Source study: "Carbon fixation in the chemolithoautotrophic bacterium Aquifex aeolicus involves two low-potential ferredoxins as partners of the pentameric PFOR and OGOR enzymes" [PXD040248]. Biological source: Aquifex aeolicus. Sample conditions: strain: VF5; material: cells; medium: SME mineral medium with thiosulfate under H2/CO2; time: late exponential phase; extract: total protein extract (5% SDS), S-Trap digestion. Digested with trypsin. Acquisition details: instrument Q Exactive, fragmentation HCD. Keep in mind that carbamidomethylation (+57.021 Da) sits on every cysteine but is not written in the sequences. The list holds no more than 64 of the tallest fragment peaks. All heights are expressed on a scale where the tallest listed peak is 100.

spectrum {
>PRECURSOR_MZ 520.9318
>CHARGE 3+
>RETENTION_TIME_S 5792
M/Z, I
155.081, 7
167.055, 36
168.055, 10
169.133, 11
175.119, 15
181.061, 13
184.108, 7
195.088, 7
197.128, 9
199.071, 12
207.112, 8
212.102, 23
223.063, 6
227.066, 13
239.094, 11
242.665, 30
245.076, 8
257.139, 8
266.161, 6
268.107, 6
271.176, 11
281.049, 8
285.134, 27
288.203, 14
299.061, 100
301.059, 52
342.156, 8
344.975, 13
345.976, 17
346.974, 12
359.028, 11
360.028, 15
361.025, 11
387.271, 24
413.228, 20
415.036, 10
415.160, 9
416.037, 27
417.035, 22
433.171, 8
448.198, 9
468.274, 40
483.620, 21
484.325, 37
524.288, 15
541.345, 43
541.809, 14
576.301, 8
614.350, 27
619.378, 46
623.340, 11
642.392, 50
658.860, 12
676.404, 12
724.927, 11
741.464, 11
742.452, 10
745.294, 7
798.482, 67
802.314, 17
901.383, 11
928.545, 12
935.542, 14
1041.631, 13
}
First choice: EDAYFHGVTGPVIR
Estimated confidence: 0.99
Modifications: none
Calculated monoisotopic mass: 1559.7732 Da
Matched intensity: 39%
Cleavages seen: 12 of 13
Source protein: NADH-quinone oxidoreductase subunit C/D 1 (nuoC1, O66826)
Location: 422-435
Order taken from the database: E1-D2
Marked peaks:
175.119 y1
288.203 y2
387.271 y3
484.325 y4
242.665 y4++
541.345 y5
271.176 y5++
642.392 y6
741.464 y7
798.482 y8
935.542 y9
468.274 y9++
541.809 y10++
623.340 y11++
658.860 y12++
245.076 b2
227.066 b2-H2O
745.294 b6-H2O
802.314 b7-H2O
901.383 b8-H2O
342.156 internal FHG
448.198 internal YFH